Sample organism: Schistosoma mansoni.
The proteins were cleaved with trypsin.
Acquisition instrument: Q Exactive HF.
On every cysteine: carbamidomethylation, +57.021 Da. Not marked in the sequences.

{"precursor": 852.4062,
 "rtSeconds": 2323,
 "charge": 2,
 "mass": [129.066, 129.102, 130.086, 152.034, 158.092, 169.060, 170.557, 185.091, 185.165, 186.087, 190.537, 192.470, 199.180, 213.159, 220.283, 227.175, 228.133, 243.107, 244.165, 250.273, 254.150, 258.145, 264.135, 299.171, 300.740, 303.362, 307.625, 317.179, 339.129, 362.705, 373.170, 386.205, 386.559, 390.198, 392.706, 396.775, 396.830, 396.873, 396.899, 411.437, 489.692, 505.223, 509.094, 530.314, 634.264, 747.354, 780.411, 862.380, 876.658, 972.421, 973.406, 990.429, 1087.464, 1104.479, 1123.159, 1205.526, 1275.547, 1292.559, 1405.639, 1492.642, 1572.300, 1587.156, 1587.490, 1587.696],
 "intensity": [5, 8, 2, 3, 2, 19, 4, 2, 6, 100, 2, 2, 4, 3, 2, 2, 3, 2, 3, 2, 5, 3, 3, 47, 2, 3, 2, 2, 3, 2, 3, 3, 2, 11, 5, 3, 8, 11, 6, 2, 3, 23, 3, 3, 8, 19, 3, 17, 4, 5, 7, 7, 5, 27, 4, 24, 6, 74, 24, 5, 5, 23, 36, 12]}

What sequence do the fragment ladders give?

The precursor ion (m/z 852.4062, charge 2+) has a neutral mass of 1702.798 Da.

The y series is read from the C-terminus and starts from water plus a proton (19.018):
y(n) 390.198: +371.180 = a gap, not read here
y(n) 505.223: +115.025 = D
y(n) 634.264: +129.041 = E
y(n) 747.354: +113.090 = L/I
y(n) 862.380: +115.026 = D
y(n) 990.429: +128.049 = Q
y(n) 1104.479: +114.050 = N
y(n) 1205.526: +101.047 = T
y(n) 1292.559: +87.033 = S
y(n) 1405.639: +113.080 = L/I
How far from the last y ion to MH+? 298.17 = a gap, not read here

b series | from N-terminus | start H+ (1.007):
b2 186.087: +185.080 = perhaps A + N, or G + Q (order unknown)
b3 299.171: +113.084 = L/I

Partial sequence: [gap 185.080]LLSTNQDLED[gap 371.180]. Leu and Ile weigh the same, so both are written L.

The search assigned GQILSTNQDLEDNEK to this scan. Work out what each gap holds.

Gap 185.080 -> GQ (185.080)
Gap 371.180 -> NEK (371.180)
Calculated mass 1702.801 Da; observed 1702.798 Da.

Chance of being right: 99%
Marked peaks: [(129.102, "y1-H2O"), (130.086, "y1-NH3"), (158.092, "a2"), (169.060, "b2-NH3"), (186.087, "b2"), (199.180, "int(IL-CO)"), (227.175, "int(IL)"), (243.107, "int(NQ)"), (258.145, "y2-H2O"), (299.171, "b3"), (373.170, "y3-NH3"), (390.198, "y3"), (505.223, "y4"), (634.264, "y5"), (747.354, "y6"), (862.380, "y7"), (972.421, "y8-H2O"), (973.406, "y8-NH3"), (990.429, "y8"), (1104.479, "y9"), (1205.526, "y10"), (1292.559, "y11"), (1405.639, "y12")]